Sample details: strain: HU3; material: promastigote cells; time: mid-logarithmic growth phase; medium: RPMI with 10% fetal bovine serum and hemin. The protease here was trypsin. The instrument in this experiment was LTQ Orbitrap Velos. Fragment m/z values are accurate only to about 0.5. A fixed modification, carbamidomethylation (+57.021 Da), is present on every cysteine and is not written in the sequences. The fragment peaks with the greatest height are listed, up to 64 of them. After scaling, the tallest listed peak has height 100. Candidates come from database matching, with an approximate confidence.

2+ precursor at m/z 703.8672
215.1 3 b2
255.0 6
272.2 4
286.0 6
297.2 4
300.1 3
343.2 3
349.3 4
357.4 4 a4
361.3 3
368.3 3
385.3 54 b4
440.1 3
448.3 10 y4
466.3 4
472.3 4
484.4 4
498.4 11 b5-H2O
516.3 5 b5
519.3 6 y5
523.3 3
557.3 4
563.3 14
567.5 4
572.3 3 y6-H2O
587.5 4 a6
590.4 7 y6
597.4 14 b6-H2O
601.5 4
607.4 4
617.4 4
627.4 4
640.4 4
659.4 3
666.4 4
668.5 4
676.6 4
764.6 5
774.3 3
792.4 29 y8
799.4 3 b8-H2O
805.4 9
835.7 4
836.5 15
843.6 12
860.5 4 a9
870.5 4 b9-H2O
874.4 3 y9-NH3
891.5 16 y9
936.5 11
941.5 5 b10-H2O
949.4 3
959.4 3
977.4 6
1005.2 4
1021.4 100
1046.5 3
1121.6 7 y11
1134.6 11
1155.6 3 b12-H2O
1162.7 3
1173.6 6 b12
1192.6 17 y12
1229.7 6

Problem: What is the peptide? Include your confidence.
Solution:
#1 TIAVMVSDAADVSK	0.99